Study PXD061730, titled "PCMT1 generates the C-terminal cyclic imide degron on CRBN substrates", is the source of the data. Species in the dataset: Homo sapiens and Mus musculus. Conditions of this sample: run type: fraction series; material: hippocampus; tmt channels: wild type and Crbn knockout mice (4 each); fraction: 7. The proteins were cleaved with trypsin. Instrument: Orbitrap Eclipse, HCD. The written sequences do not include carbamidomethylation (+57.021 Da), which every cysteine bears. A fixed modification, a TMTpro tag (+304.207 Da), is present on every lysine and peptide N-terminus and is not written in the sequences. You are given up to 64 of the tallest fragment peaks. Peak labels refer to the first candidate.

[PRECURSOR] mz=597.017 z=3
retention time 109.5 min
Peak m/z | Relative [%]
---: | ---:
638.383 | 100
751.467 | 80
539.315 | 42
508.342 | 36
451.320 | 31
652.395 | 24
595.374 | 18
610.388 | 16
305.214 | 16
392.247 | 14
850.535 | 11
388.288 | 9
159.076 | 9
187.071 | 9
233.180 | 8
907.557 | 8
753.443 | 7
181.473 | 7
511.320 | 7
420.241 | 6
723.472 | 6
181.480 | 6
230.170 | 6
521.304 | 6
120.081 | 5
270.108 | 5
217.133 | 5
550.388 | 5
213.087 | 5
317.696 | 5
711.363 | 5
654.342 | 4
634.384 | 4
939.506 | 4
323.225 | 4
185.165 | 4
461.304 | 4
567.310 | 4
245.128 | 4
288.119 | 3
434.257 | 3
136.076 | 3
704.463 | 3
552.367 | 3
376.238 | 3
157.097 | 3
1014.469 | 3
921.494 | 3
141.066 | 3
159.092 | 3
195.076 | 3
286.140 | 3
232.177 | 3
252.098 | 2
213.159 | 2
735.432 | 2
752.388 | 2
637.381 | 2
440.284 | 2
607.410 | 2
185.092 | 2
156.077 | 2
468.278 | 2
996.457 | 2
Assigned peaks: 451.320 [y1 +K], 508.342 [y2 +G], 595.374 [y3 +S], 652.395 [y4 +G], 753.443 [y5 +T], 939.506 [y7 +GE], 392.247 [b1 +S], 539.315 [b2 +F], 638.383 [b3 +V], 751.467 [b4 +L], 850.535 [b5 +V], 907.557 [b6 +G], 634.384 [y4-H2O], 317.696 [y4-H2O++], 735.432 [y5-H2O], 921.494 [y7-H2O], 521.304 [b2-H2O], 511.320 [a2], 610.388 [a3], 723.472 [a4], 141.066 [internal-TG-H2O], 157.097 [internal-VG], 159.076 [internal-TG], 185.165 [internal-VL-CO], 187.071 [internal-GE], 213.159 [internal-VL], 270.108 [internal-GET-H2O], 286.140 [internal-VGE], 288.119 [internal-GET], 120.081 [imm(F)], 305.214 [whole tag]
Candidates: {"SFVLVGETGSGK": "99%"}
Modifications: only the fixed ones; Formula: C68[13C]14H135N15[15N]4O24; Explained intensity: 79%; Cleavages seen: 11 of 11; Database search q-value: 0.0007; Neutral mass: 1788.029 Da; Cleavage: one end was not made by the enzyme; Order not shown by the fragments: none